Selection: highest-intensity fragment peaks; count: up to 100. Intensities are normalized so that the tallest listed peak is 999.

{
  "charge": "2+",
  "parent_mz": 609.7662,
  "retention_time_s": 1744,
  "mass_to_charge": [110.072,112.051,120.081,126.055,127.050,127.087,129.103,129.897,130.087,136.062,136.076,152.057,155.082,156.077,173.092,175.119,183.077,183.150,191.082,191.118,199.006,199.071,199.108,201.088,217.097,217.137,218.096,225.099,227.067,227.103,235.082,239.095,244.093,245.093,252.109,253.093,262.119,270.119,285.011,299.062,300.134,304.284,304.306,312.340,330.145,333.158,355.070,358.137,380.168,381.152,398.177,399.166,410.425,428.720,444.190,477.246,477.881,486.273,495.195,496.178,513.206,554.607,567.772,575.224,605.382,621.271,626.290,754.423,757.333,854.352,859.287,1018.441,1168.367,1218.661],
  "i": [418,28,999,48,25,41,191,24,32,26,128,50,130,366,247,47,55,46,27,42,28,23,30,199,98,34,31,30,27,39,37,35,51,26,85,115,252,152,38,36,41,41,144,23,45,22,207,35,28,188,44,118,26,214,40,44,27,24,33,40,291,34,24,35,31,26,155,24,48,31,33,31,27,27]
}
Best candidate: EAFNMIDQNH
How sure: confident, 99%
Modified residues: none | Formula: C51H75N15O18S | Theoretical neutral mass: 1217.5135 Da | Error: +3.5 ppm | Matched intensity: 61% | Order not fixed by the main ion series: E1-A2, F3-N4
Annotation: 156.077 [y1+], 270.119 [y2+], 398.177 [y3+], 513.206 [y4+], 626.290 [y5+], 757.333 [y6+], 1018.441 [y8+], 201.088 [b2+], 252.109 [y2-H2O+], 253.093 [y2-NH3+], 380.168 [y3-H2O+], 381.152 [y3-NH3+], 495.195 [y4-H2O+], 496.178 [y4-NH3+], 854.352 [y7-NH3+], 183.077 [b2-H2O+], 330.145 [b3-H2O+], 444.190 [b4-H2O+], 575.224 [b5-H2O+], 173.092 [a2+], 244.093 [int. DQ], 262.119 [int. FN], 333.158 [int. AFN], 358.137 [int. DQN], 110.072 [imm. H], 120.081 [imm. F]

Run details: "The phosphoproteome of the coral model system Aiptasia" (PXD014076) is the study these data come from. The sample under study is from Exaiptasia diaphana. Sample details: material: whole anemones; extract: TiO2 phosphopeptide enrichment after high pH fractionation. Cleaved with trypsin. Fragmented using HCD.